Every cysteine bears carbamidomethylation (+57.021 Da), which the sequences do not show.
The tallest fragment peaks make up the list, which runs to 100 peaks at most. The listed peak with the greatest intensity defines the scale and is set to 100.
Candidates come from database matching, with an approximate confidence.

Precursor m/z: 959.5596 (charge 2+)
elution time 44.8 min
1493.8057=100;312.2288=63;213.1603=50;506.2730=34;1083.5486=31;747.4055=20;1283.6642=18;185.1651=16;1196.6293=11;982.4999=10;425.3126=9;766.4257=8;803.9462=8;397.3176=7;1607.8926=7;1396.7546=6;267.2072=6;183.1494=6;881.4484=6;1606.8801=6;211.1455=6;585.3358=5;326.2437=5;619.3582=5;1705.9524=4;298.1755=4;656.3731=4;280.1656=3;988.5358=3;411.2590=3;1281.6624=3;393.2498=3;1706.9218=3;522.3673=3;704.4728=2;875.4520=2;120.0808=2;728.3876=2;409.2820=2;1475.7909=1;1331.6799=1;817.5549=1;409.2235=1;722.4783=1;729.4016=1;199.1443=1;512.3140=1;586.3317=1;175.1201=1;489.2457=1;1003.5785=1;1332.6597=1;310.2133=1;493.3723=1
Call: LVVLPLSITTDFIPSFR - 99%
Modifications: none
Formula: C92H148N20O24
Theoretical neutral mass: 1917.0975 Da
Precursor mass error: +3.7 ppm
Bond coverage: 14 of 16
Protein match: Complement C3 (C3, P01024)
Measured neutral mass: 1917.105 Da
Residues whose order the peaks leave open: L1-V2, S15-F16
Assigned peaks: 1493.81: y13, 312.23: b3, 213.16: b2, 506.27: y4, 1083.55: y9, 747.41: y13++, 1283.66: y11, 185.17: a2, 1196.63: y10, 982.50: y8, 425.31: b4, 766.43: y6, 803.95: y14++, 397.32: a4, 1607.89: y14 13C, 1396.75: y12, 183.15: LP-CO internal, 881.45: y7, 1606.88: y14, 211.15: LP internal, 619.36: y5, 1705.95: y15, 298.18: PLS internal, 280.17: PLS-H2O internal, 411.26: LPLS internal, 522.37: b5, 704.47: b7-H2O, 120.08: imm. F, 409.28: VVLP internal, 1475.79: y13-H2O, 817.55: b8-H2O, 409.22: y3, 722.48: b7, 199.14: VV internal, 175.12: y1, 489.25: y4-NH3, 310.21: VLP internal

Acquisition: Sample organism: Homo sapiens. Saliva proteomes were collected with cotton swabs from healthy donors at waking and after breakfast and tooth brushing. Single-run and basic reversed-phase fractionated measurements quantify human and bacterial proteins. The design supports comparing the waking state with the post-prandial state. Sample conditions: material: saliva; clinical group: healthy. Precursors were fragmented using HCD.